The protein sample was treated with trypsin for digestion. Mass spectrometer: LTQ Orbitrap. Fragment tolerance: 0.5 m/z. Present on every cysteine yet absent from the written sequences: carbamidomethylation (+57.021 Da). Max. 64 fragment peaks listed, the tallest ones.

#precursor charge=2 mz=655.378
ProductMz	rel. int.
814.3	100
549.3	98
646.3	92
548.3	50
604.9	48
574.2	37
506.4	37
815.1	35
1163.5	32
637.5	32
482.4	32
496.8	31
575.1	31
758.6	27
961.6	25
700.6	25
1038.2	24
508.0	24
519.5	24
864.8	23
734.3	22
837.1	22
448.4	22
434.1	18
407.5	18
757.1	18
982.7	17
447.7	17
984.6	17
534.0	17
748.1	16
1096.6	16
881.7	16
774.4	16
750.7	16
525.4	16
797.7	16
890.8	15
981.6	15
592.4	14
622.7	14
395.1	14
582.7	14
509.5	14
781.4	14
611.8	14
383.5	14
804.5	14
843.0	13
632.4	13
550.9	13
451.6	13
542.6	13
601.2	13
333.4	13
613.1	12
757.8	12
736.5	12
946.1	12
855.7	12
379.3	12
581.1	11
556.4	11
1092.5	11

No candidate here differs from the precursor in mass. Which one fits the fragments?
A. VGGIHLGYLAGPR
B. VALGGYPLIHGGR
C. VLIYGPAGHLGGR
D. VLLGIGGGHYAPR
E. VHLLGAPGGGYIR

Candidate D, VLLGIGGGHYAPR. Looking at matched b and y ions, we get 6 for A, 0 for B, 2 for C, 13 for D and 3 for E.

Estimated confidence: 99%
Fragment annotation: 379.3 = y7++ | 383.5 = b4+ | 506.4 = y4+ | 549.3 = y11++ | 592.4 = b7-H2O+ | 646.3 = prec-H2O++ | 700.6 = y6+ | 804.5 = b9+ | 814.3 = y8+ | 815.1 = y8+ iso1 | 984.6 = y10+